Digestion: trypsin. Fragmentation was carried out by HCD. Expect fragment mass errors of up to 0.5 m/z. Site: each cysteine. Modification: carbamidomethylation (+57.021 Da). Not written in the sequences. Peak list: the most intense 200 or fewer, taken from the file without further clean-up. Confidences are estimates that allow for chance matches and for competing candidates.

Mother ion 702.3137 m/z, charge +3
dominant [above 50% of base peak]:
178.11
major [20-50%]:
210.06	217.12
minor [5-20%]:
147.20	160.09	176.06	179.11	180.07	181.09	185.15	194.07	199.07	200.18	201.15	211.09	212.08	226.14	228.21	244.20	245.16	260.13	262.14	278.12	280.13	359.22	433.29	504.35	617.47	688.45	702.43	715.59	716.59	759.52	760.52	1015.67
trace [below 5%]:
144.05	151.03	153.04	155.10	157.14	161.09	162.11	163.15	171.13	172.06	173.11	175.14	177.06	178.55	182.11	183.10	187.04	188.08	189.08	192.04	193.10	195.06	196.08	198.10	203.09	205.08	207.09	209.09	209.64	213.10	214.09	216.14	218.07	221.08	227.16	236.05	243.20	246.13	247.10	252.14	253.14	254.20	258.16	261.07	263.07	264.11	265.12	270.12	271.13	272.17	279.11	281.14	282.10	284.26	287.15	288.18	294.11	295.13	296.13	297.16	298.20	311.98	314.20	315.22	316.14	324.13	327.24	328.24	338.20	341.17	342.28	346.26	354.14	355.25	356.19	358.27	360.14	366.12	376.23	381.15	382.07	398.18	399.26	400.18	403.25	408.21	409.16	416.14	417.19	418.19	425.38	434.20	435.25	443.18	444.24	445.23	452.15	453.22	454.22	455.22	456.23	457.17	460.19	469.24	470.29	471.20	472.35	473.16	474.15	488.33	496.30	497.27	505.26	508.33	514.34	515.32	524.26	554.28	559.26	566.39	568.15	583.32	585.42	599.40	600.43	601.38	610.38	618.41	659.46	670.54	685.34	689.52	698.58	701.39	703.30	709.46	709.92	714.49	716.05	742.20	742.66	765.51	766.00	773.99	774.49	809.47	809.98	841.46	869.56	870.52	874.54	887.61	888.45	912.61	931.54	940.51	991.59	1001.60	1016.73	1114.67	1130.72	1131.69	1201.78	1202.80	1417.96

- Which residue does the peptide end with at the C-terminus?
  K, that is, lysine.

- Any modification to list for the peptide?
  The answer is no.

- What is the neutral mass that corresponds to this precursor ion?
  Mass (neutral) 2103.919 Da, computed as (m/z − 1.00728) × 3.

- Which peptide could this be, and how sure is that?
  1. DENEAESEADKQAALAGNDK, confident, 99%

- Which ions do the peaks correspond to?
  147.20: y1, 262.14: y2, 376.23: y3, 433.29: y4, 504.35: y5, 617.47: y6, 688.45: y7, 759.52: y8, 887.61: y9, 1015.67: y10, 508.33: y10++, 1130.72: y11, 1201.78: y12, 773.99: y15++, 809.47: y16++, 488.33: b4, 244.20: y2-H2O, 358.27: y3-H2O, 870.52: y9-NH3, 341.17: b3-H2O, 470.29: b4-H2O, 471.20: b4-NH3, 217.12: a2 or y4++, 434.20: y4 13C, 472.35: b4-NH3 13C, 505.26: y5 13C, 618.41: y6 13C, 689.52: y7 13C, 760.52: y8 13C, 888.45: y9 13C, 1016.73: y10 13C, 1131.69: y11 13C